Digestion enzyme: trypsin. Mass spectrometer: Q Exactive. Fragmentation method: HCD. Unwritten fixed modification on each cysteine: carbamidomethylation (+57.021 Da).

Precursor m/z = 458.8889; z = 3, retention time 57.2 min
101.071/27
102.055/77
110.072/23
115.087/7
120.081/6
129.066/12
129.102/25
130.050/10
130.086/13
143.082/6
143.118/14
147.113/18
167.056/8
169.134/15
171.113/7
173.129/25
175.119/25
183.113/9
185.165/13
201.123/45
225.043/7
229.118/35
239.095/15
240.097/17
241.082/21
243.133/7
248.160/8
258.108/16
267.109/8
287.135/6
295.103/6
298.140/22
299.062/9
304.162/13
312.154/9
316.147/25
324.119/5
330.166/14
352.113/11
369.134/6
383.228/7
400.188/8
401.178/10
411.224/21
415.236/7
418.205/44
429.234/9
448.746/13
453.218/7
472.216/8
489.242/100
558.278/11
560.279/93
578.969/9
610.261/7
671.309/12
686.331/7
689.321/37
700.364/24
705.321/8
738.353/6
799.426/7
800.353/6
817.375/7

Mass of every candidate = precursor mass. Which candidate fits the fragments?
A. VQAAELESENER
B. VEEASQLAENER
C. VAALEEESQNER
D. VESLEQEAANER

D

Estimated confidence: confident
Peak labels: 101.071 is imm. Q; 102.055 is imm. E; 115.087 is int. AA-CO; 143.082 is int. AA; 175.119 is y1; 201.123 is a2; 229.118 is b2; 240.097 is int. EQ-H2O; 243.133 is int. LE; 258.108 is int. EQ; 287.135 is y2-NH3; 298.140 is b3-H2O; 304.162 is y2; 312.154 is int. ESL-H2O; 316.147 is b3; 330.166 is int. ESL; 401.178 is y3-NH3; 411.224 is b4-H2O; 418.205 is y3; 429.234 is b4; 472.216 is y4-NH3; 489.242 is y4; 558.278 is b5; 560.279 is y5; 671.309 is y6-H2O; 686.331 is b6; 689.321 is y6; 800.353 is y7-NH3; 817.375 is y7